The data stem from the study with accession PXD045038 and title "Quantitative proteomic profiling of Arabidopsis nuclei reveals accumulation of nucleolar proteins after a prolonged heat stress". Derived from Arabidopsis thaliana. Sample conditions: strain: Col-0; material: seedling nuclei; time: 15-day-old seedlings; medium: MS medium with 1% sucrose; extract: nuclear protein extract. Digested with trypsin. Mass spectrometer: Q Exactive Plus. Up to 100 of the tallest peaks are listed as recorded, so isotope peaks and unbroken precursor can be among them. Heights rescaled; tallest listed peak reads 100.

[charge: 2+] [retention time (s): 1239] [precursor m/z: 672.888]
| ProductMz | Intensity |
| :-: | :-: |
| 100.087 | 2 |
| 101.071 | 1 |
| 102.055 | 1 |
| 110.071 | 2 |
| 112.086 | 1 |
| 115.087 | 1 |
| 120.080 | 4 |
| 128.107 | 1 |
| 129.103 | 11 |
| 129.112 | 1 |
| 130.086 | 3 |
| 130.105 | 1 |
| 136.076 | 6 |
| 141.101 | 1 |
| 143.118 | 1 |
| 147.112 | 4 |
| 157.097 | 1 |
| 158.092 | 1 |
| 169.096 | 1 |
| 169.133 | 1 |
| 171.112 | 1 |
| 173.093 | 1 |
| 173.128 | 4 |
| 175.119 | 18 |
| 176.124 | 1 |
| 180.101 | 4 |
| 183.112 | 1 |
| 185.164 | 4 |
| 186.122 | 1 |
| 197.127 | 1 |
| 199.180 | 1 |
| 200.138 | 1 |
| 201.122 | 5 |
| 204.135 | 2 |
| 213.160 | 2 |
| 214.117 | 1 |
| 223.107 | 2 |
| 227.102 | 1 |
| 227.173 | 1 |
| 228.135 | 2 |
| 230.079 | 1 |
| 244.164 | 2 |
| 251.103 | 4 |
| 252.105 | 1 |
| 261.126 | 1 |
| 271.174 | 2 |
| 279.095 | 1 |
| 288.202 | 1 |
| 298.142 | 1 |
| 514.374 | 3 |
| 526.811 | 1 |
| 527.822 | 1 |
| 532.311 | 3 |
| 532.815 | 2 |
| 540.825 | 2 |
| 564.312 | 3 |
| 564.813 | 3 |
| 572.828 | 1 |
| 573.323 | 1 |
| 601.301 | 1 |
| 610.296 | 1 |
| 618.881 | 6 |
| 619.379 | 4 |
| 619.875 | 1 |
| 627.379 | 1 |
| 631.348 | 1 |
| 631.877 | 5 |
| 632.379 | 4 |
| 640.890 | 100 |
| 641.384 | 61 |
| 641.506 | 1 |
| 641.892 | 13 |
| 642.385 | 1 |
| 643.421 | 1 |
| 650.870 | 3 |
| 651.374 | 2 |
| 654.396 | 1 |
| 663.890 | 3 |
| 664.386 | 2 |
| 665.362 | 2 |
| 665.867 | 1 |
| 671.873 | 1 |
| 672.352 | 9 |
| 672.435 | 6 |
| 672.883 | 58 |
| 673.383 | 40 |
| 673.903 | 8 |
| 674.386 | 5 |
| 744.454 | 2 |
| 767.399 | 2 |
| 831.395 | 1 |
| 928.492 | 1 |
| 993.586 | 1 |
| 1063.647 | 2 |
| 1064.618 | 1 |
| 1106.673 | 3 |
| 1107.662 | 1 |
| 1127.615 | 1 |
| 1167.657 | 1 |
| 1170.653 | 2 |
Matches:
* VTPM(+15.99)RTEIIIR, probability 90%
Modified residues: oxidation on M4; Chemical formula: C58H105N17O17S; Theoretical neutral mass: 1343.7595 Da; Residues whose order the peaks leave open: V1-T2, P3-R5
Explained peaks: 640.890 (parent-CH4SO 2+), 672.883 (parent 2+), 673.383 (parent 2+ isotope), 175.119 (y1), 201.122 (b2), 173.128 (a2), 564.312 (y9-NH3 2+), 514.374 (y4), 663.890 (parent-H2O 2+), 564.813 (y9-NH3 2+ isotope), 540.825 (y9-CH4SO 2+), 271.174 (y2-NH3), 664.386 (parent-H2O 2+ isotope), 744.454 (y6), 767.399 (b7-CH4SO), 1170.653 (b10), 288.202 (y2), 572.828 (y9 2+), 158.092 (y1-NH3), 112.086 (imm. R-NH3), 102.055 (imm. E), 176.124 (y1 isotope), 1127.615 (y9-NH3), 601.301 (b5), 831.395 (b7), 183.112 (b2-H2O), 643.421 (y5), 129.112 (imm. R)